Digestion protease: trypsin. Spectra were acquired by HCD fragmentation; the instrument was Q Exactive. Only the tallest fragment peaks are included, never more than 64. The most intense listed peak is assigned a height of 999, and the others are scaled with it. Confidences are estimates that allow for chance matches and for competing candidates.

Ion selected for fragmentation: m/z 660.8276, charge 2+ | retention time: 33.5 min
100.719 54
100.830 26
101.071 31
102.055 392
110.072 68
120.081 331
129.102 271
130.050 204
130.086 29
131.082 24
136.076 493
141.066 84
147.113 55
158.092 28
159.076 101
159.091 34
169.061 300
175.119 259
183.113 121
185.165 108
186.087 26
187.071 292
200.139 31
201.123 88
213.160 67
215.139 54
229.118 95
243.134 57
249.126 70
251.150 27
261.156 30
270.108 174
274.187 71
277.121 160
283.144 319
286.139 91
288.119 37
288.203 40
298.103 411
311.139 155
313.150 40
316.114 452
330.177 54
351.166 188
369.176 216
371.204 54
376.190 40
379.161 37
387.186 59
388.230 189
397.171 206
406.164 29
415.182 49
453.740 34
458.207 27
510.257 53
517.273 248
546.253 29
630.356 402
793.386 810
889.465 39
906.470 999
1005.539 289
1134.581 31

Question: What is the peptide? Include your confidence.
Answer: EGEVLM[Dioxidation]LENVR - 0.90

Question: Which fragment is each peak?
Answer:
- 906.470: y7
- 793.386: y6
- 316.114: b3
- 298.103: b3-H2O
- 630.356: y5
- 102.055: a1
- 169.061: b2-H2O
- 187.071: b2
- 1005.539: y8
- 175.119: y1
- 517.273: y4
- 397.171: b4-H2O
- 388.230: y3
- 277.121: internal LM[Dioxidation]
- 185.165: internal VL-CO
- 159.076: a2
- 229.118: internal EV
- 286.139: internal GEV
- 201.123: internal EV-CO
- 274.187: y2
- 249.126: internal LM[Dioxidation]-CO
- 213.160: internal VL
- 387.186: a4
- 243.134: internal LE
- 371.204: y3-NH3
- 215.139: internal LE-CO
- 510.257: b5-H2O
- 415.182: b4
- 376.190: internal VLM[Dioxidation]
- 288.119: a3
- 453.740: y7++
- 1134.581: y9
- 406.164: internal M[Dioxidation]LE
- 158.092: y1-NH3

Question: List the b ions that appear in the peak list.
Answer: b2, b3 and b4.

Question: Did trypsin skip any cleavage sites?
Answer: No missed sites.

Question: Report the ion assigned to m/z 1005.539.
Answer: Assignment for m/z 1005.539: y8, i.e. the last 8 residues (VLMLENVR), charge 1+.

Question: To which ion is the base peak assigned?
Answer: m/z 906.470: y7, the last 7 residues (LMLENVR), charge 1+.